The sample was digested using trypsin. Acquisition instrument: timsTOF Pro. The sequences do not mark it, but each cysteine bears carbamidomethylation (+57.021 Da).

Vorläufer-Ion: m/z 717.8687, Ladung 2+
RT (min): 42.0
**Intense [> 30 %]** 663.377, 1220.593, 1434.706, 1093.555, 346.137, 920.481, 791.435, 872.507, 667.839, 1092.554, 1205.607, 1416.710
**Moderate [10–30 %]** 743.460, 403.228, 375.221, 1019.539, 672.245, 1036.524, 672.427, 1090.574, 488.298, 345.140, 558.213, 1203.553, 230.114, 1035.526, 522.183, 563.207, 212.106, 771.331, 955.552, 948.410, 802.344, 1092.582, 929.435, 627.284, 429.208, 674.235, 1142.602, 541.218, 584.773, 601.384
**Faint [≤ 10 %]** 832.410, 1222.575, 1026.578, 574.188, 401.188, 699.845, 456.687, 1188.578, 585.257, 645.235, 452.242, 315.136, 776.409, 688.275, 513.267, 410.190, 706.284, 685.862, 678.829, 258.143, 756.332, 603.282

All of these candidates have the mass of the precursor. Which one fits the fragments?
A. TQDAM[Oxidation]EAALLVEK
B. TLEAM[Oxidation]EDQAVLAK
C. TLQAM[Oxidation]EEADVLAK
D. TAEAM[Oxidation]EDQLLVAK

Candidate A, TQDAM[Oxidation]EAALLVEK. b and y ion matches: 11 for A, 1 for B, 1 for C and 0 for D.

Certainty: 90%
Interpreted peaks: 212.11 [b2-H2O]; 230.11 [b2]; 258.14 [y2-H2O]; 345.14 [b3]; 375.22 [y3]; 488.30 [y4]; 563.21 [b5]; 601.38 [y5]; 672.43 [y6]; 674.24 [b6-H2O]; 685.86 [precursor-CH4SO^2+]; 743.46 [y7]; 872.51 [y8]; 1019.54 [y9]; 1026.58 [y10-CH4SO]; 1090.57 [y10]; 1188.58 [y11-NH3]; 1205.61 [y11]; 1434.71 [precursor]